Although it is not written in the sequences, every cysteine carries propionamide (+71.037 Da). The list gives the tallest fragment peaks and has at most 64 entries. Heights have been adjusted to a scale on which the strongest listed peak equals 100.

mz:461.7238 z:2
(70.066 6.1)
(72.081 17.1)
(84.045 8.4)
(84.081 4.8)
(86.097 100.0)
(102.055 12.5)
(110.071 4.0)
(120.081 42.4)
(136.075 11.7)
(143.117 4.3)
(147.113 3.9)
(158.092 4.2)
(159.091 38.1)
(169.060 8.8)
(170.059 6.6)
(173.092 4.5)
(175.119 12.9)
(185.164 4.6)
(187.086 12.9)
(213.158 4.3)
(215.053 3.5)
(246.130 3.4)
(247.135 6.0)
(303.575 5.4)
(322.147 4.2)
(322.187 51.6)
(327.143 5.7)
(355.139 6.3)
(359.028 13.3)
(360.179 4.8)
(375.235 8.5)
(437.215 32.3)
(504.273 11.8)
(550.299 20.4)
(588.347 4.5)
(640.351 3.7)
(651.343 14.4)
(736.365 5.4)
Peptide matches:
1. EGWLDFR - high
Modifications: none; Monoisotopic mass: 921.4345 Da; Precursor error: -1.5 ppm; Share of listed intensity explained: 66%
Fragment assignments:
84.045: imm E-H2O
86.097: imm L/I
102.055: a1
120.081: imm F
158.092: y1-NH3
159.091: imm W
169.060: b2-H2O
175.119: y1
322.187: y2
355.139: b3-H2O
360.179: y5-NH3(2+)
437.215: y3
550.299: y4

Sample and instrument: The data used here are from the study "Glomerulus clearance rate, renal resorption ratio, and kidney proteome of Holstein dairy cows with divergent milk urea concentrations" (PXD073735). The sample comes from Bos taurus. The sample: strain: German Holstein; material: kidney cortex and medulla; medium: total mixed ration, 15% crude protein. The peptides result from digestion with trypsin. Tandem mass spectra were obtained on Q Exactive HF.